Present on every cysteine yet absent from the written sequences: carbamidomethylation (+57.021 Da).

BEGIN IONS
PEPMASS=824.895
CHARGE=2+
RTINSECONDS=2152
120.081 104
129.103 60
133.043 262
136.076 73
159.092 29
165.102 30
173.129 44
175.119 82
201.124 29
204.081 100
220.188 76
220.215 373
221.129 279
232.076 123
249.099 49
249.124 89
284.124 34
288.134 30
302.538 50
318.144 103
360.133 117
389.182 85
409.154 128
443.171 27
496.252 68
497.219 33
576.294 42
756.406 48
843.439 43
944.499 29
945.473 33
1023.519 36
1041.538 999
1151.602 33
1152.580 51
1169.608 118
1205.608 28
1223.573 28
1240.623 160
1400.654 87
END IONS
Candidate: TFCAQPTSFLSSFR (0.99)
Matched intensity: 69%
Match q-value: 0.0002
Observed mass: 1647.775 Da
Explained peaks: y1 175.119; y4 496.252; y6 756.406; y7 843.439; y9 1041.538; y11 1240.623; y12 1400.654; b2 249.124; b3 409.154; y9-H2O 1023.519; y10-NH3 1152.580; y10-H2O++ 576.294; a2 221.129; int. LS-CO 173.129; int. LS 201.124; int. CA-CO 204.081; int. CA 232.076; int. CAQ 360.133; imm F 120.081; imm C(cam) 133.043

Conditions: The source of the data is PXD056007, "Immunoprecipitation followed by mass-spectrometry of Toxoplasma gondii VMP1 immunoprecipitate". Sample species: Toxoplasma gondii RH. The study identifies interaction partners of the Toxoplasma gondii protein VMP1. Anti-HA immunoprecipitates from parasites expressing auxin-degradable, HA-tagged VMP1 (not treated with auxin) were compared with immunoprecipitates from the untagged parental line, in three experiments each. Sample details: strain: RH TIR1; material: tachyzoites grown in human foreskin fibroblasts; genotype: VMP1 auxin-inducible degron, HA-tagged; treatment: no auxin (IAA); time: 48 h post-infection; extract: anti-HA immunoprecipitate. Proteins were subjected to digestion with trypsin. Acquired on Q Exactive HF with HCD.